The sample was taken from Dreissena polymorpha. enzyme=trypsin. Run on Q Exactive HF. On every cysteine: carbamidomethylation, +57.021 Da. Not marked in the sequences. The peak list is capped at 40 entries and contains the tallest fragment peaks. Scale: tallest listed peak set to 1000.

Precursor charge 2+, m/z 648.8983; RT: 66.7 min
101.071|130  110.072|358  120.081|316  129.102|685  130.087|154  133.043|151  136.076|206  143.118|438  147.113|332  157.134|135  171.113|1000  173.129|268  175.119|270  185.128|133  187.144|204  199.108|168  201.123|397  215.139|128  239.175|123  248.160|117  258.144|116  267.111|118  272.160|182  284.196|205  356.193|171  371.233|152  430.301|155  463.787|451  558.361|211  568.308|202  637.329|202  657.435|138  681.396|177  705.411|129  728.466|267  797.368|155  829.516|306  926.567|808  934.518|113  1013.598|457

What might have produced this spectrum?
VAISPTAVQALVK, very high

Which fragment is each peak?
- 171.113: b2
- 926.567: y9
- 129.102: y1-H2O
- 1013.598: y10
- 463.787: y9(2+)
- 143.118: a2
- 201.123: int IS
- 147.113: y1
- 829.516: y8
- 173.129: int IS-CO
- 728.466: y7
- 558.361: y5
- 284.196: b3
- 568.308: int PTAVQA
- 272.160: int AIS
- 199.108: int PT
- 430.301: y4
- 130.087: y1-NH3
- 371.233: b4
- 657.435: y6
- 157.134: int AI-CO
- 185.128: int AI
- 101.071: Imm-Q